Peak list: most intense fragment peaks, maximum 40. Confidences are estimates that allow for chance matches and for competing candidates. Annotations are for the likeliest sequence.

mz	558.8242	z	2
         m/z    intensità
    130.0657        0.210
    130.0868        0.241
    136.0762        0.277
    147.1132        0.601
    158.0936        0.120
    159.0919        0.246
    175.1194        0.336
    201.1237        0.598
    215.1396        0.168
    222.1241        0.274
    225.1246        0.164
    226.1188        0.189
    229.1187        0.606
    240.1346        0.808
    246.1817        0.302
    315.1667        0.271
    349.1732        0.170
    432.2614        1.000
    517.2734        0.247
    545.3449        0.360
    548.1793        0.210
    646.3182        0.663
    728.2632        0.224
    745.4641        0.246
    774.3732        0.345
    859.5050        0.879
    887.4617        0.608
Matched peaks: 130.09 = y1-17; 147.11 = y1; 159.09 = Imm-W; 201.12 = internal SI; 240.13 = b2-18; 246.18 = y2; 315.17 = internal NSI; 432.26 = y3; 545.34 = y4; 745.46 = y6; 859.51 = y7
Ranked matches:
1. EKNSILWVK - high, 99%
Chemical formula: C52H85N13O14; Calculated monoisotopic mass: 1115.6339 Da; Precursor error: -0.0 ppm; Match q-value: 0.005; Source protein: Titin (Ttn, A2ASS6); Species: Mus musculus; Stretches of unproven order: E1-K2, S4-I5
Likely co-fragmented peptide: VELQELNDR, 2+, precursor 558.29. Ions: 175.12 = y1; 229.12 = b2; 517.27 = y4; 646.32 = y5; 774.37 = y6; 887.46 = y7

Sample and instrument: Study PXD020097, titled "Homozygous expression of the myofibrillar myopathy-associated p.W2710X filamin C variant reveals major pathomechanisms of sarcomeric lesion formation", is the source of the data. The sample under study is from Mus musculus. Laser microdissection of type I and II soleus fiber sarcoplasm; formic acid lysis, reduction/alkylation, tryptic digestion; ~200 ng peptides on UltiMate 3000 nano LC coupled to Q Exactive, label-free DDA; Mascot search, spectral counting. Recorded for this sample: material: soleus muscle fiber sarcoplasm, laser-microdissected; extract: tryptic digest. Protease for the digest: trypsin. Which instrument? Q Exactive.